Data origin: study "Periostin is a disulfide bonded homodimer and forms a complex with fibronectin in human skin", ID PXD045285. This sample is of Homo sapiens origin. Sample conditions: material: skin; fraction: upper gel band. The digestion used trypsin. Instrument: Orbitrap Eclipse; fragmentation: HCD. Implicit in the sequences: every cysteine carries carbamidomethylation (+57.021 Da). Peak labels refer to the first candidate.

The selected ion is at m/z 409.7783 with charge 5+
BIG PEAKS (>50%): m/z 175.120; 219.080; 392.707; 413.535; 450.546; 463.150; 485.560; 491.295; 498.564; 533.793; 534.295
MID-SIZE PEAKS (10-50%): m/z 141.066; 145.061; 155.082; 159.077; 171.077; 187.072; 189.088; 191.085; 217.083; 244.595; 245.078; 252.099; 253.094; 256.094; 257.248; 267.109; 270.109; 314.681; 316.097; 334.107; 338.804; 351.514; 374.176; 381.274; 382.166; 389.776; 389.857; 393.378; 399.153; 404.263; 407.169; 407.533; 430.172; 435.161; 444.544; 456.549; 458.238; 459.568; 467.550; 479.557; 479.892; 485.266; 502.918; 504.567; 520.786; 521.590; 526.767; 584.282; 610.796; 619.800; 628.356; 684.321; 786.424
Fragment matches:
- 175.120: y1
- 404.263: y3
- 491.295: y4
- 628.356: y5
- 314.681: y5²⁺
- 786.424: y7
- 458.238: y8²⁺
- 526.767: y9²⁺
- 351.514: y9³⁺
- 584.282: y10²⁺
- 389.857: y10³⁺
- 619.800: y11²⁺
- 413.535: y11³⁺
- 684.321: y12²⁺
- 456.549: y12³⁺
- 485.560: y13³⁺
- 504.567: y14³⁺
- 219.080: b2
- 334.107: b3
- 463.150: b4
- 610.796: y11-H2O²⁺
- 155.082: b2-CH4SO
- 270.109: b3-CH4SO
- 316.097: b3-H2O
- 399.153: b4-CH4SO
- 191.085: a2
- 141.066: int. GT-H2O
- 145.061: int. GS
- 159.077: int. GT
- 171.077: int. ST-H2O
- 187.072: int. AD
- 189.088: int. ST
- 217.083: int. SE
- 245.078: int. DE
- 253.094: int. DH
- 267.109: int. HE
Ranked matches: {"M(+15.99)ADEAGSEADHEGTHSTKR": 0.99}
Chemical formula: C79H125N27O35S; Theoretical neutral mass: 2043.8552 Da; Error: -0.0 ppm; Matched intensity: 61%; Bonds covered: 15 of 18; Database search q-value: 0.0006; Protein match: Fibrinogen alpha chain (FGA, P02671); Location: 603-621; Organism: Homo sapiens; Order not fixed by the main ion series: M1-A2, G13-T14, T17-K18